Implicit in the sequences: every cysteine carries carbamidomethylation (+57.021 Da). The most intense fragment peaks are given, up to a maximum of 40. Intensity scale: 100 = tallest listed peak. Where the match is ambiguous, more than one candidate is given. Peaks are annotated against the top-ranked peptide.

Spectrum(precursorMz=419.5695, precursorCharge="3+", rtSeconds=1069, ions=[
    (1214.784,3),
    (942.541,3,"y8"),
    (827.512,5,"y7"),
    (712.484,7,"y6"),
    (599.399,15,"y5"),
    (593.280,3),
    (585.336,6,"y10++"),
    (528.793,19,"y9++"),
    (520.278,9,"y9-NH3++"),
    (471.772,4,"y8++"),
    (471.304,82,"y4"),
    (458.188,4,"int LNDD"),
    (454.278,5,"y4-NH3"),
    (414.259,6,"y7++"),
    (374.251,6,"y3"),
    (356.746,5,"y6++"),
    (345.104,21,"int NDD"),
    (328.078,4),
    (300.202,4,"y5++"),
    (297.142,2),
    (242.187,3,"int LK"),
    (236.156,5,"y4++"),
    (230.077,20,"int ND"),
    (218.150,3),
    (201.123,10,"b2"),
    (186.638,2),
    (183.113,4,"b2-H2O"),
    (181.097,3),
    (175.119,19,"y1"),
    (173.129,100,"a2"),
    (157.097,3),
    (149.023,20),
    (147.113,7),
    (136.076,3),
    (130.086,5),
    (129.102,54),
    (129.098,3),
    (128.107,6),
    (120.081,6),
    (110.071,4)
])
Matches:
1. SLNDDLKPAKR, probability 0.99
Mods: none; Chemical formula: C53H93N17O18; Calculated mass: 1255.6884 Da; Error: -1.4 ppm; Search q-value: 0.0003; From protein: Complement C5 (C5, P01031); Location: 147-157; Taxon: Homo sapiens; Measured neutral mass: 1255.687 Da; Residues the ladder does not order: A9-K10

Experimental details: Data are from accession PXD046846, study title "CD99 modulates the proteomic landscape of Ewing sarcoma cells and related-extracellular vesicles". Sample from Homo sapiens. Recorded for this sample: strain: TC-71; material: extracellular vesicles from cell culture medium; health: Ewing sarcoma; medium: IMDM with 10% vesicle-depleted fetal bovine serum; time: 24 h conditioning; extract: RIPA lysate, tryptic digest. Digested with trypsin. Instrument: Q Exactive.